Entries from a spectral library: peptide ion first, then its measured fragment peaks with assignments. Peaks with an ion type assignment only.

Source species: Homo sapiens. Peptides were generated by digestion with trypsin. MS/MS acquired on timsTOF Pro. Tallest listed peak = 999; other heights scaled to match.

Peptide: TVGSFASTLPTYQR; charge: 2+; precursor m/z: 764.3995
345.1725 , 68 <b4>
545.2740 , 62 <b6-H2O>
647.3220 , 92 <y5-NH3>
664.3416 , 999 <y5>
755.8811 , 238 <prec-NH3²⁺>
777.4280 , 254 <y6>
864.4485 , 96 <b9>
878.4717 , 253 <y7>
965.5067 , 471 <y8>
1036.5459 , 658 <y9>
1183.6127 , 113 <y10>
Estimated confidence: firm, 99%